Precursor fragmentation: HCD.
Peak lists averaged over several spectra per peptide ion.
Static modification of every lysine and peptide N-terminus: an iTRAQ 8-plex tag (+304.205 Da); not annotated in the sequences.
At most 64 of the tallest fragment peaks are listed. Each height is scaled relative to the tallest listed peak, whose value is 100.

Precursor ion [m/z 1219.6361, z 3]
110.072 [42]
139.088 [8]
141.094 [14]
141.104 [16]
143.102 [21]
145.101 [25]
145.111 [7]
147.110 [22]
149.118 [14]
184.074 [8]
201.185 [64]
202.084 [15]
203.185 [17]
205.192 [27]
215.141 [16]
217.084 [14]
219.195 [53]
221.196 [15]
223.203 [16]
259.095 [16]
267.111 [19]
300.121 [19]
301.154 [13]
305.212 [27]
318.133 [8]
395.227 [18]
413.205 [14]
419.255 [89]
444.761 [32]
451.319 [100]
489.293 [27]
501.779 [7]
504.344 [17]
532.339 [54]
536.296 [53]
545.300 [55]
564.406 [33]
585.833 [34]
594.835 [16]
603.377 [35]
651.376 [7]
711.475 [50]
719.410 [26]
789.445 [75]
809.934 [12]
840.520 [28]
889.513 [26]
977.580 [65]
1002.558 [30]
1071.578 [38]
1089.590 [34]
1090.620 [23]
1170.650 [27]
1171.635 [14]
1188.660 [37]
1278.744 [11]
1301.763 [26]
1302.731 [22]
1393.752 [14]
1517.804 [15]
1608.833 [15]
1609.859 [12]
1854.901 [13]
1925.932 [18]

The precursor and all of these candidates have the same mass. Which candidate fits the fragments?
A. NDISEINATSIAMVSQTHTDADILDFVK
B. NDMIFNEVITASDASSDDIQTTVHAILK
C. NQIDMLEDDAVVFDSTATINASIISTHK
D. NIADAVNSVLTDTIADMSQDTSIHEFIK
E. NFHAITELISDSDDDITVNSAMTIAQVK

(D)
Matched b and y ions stand at 3 for A, 3 for B, 3 for C, 19 for D and 3 for E.

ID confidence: 99%
Marked peaks: y1 at 451.32 | y2 at 564.41 | y3 at 711.48 | y4 at 840.52 | y5 at 977.58 | y5 2+ at 489.29 | y8 at 1278.74 | y9 at 1393.75 | y11 at 1608.83 | y13 at 1854.90 | b1 at 419.26 | b2 at 532.34 | b3 at 603.38 | b5 at 789.45 | b7 at 1002.56 | b8 at 1089.59 | b9 at 1188.66 | b10 at 1301.76 | b12 at 1517.80 | b8-H2O at 1071.58 | b9-H2O at 1170.65 | b9-NH3 at 1171.64 | a2 at 504.34 | int NS-H2O at 184.07 | int NS at 202.08 | int LT at 215.14 | int TD at 217.08 | int HE at 267.11 | int TDT-H2O at 300.12 | int VNS at 301.15 | int TDT at 318.13 | imm H at 110.07 | tag ion at 305.21 | y11 isotope at 1609.86